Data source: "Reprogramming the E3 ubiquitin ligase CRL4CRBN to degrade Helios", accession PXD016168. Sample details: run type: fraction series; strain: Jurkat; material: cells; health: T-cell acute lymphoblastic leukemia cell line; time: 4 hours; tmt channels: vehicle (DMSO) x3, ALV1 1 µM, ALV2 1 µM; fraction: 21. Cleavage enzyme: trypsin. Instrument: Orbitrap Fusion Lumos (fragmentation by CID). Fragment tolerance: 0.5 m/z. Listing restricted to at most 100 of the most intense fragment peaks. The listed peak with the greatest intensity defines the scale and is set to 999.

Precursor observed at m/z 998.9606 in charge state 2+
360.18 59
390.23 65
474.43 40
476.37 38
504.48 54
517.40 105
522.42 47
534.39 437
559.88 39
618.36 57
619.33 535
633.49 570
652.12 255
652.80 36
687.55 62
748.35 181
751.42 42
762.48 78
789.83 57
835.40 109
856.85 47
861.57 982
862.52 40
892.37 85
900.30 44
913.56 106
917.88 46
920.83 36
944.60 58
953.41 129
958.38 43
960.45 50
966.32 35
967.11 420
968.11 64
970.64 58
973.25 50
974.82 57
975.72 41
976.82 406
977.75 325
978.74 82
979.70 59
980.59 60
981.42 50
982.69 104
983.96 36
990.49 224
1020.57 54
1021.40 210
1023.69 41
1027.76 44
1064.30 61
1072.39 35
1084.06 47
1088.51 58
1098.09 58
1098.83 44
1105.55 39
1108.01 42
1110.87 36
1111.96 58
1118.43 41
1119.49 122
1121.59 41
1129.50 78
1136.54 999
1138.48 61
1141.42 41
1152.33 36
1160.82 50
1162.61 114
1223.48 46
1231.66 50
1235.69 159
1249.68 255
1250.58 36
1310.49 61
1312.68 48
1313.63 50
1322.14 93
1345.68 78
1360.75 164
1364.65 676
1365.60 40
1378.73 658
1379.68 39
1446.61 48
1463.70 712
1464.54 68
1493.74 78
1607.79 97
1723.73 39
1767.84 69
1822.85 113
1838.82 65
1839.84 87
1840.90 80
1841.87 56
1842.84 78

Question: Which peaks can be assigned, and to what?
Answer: [(534.39, "y4"), (633.49, "y5 +V"), (762.48, "y6 +E"), (861.57, "y7 +V"), (976.82, "y8 +D"), (1105.55, "y9 +E"), (1162.61, "y10 +G"), (1249.68, "y11 +S"), (1378.73, "y12 +E"), (1493.74, "y13 +D"), (1607.79, "y14 +N"), (390.23, "b1 +[TMT6plex]-C[Carbamidomethyl]"), (619.33, "b3 +ND"), (748.35, "b4 +E"), (835.40, "b5 +S"), (892.37, "b6 +G"), (1021.40, "b7 +E"), (1136.54, "b8 +D"), (1235.69, "b9 +V"), (1364.65, "b10 +E"), (1463.70, "b11 +V"), (1723.73, "b13 +PY"), (1822.85, "b14 +V"), (517.40, "y4-NH3"), (1088.51, "y9-NH3"), (1231.66, "y11-H2O"), (1360.75, "y12-H2O"), (1118.43, "b8-H2O"), (1119.49, "b8-NH3"), (1446.61, "b11-NH3"), (476.37, "a2"), (862.52, "y7 M+1"), (1250.58, "y11 M+1"), (1365.60, "b10 M+1"), (1379.68, "y12 M+1"), (1464.54, "b11 M+1")]

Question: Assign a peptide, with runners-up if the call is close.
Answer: {"[TMT6plex]-C[Carbamidomethyl]NDESGEDVEVPYVR": "99%"}